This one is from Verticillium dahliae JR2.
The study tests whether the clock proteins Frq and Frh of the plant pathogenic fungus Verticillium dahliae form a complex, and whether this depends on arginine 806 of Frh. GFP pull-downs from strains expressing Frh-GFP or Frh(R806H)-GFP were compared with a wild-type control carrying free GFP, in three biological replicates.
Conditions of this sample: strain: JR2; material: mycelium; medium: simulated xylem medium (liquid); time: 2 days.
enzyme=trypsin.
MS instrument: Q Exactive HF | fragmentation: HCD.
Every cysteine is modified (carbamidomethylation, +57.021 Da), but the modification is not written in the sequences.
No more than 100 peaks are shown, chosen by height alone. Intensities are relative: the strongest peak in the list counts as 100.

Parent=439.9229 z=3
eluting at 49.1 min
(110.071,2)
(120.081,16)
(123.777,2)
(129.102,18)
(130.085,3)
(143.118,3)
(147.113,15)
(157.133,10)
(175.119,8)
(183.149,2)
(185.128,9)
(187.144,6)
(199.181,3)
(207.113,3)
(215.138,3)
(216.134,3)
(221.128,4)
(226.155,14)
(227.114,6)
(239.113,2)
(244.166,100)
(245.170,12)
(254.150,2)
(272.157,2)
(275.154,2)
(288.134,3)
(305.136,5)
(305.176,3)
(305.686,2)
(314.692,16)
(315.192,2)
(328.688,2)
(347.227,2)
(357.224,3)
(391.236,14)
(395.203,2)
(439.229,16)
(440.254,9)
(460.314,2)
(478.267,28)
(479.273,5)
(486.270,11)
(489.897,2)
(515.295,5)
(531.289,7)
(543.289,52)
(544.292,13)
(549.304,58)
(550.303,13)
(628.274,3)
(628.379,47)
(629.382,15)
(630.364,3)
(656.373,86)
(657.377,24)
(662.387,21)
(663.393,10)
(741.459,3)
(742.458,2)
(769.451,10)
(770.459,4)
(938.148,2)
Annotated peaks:
mz,ion
147.113,y1
244.166,y2
391.236,y3
478.267,y4
549.304,y5
275.154,y5²⁺
662.387,y6
357.224,b3
486.270,b4
543.289,b5
656.373,b6
328.688,b6²⁺
769.451,b7
129.102,y1-H2O
130.085,y1-NH3
226.155,y2-H2O
531.289,y5-H2O
227.114,b2-NH3
515.295,a5
628.379,a6
741.459,a7
157.133,internal LA-CO
185.128,internal LA
120.081,immonium F
245.170,y2+i
479.273,y4+i
544.292,b5+i
550.303,y5+i
629.382,a6+i
657.377,b6+i
663.393,y6+i
742.458,a7+i
770.459,b7+i
Proposed peptide: SRIEGLLASFPK
Match probability: 99%
Calculated monoisotopic mass: 1316.7452 Da; Error: +1.2 ppm; Intensity explained: 85%; Cleavages seen: 9 of 11; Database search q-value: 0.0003; Protein match: Coatomer subunit delta (BJF96_g4551, A0A2J8EXR8); Protein positions: 27-38; Measured neutral mass: 1316.747 Da; Stretches of unproven order: S1-I3